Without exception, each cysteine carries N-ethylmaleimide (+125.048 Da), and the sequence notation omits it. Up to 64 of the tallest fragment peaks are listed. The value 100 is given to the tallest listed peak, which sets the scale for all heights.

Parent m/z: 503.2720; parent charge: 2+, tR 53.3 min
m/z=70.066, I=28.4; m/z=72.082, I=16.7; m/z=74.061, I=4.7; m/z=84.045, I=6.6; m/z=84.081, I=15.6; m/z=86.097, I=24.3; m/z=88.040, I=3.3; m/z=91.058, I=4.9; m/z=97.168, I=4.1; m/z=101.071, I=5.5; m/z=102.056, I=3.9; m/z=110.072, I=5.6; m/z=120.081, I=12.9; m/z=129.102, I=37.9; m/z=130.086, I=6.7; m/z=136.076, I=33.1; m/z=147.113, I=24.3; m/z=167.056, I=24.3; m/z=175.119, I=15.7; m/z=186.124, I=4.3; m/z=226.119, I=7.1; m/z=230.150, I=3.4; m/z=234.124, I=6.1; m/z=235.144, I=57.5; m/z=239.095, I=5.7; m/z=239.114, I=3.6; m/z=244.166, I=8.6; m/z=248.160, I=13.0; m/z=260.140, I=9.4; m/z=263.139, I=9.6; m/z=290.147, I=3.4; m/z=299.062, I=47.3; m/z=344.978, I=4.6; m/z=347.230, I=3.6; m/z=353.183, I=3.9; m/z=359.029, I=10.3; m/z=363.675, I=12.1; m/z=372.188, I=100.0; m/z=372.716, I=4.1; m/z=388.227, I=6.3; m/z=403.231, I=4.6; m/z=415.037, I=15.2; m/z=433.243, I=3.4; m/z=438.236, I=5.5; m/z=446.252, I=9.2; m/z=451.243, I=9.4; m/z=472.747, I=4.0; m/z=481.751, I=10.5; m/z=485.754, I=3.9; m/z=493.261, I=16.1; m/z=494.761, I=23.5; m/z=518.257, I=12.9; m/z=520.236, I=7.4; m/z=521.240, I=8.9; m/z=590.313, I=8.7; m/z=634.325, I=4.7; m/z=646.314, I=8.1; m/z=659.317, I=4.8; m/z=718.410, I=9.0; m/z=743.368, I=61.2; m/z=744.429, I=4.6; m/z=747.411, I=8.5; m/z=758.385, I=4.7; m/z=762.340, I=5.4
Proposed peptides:
  (+26)-NFKNEVTK (prob. 70%)
Measured neutral mass: 1004.529 Da
Fragment matches:
- 72.08: Imm-V
- 74.06: Imm-T
- 84.05: Imm-E-H2O
- 84.08: Imm-K-NH3
- 102.06: Imm-E
- 120.08: Imm-F
- 129.10: y1-H2O
- 130.09: y1-NH3
- 147.11: y1
- 230.15: y2-H2O
- 248.16: y2
- 260.14: a2
- 347.23: y3
- 433.24: y7++
- 494.76: precursor-NH3++
- 590.31: y5
- 659.32: b5
- 718.41: y6
- 758.39: b6

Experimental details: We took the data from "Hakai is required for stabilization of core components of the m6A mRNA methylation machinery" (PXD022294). Organism(s): Drosophila melanogaster. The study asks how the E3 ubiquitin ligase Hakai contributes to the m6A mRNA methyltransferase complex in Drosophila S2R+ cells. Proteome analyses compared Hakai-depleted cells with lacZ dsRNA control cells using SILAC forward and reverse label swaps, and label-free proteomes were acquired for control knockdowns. Conditions of this sample: strain: S2R+; material: cells; genotype: control knockdown (lacZ dsRNA). Enzymatic digestion was performed using trypsin. These are HCD spectra acquired on Q Exactive Plus.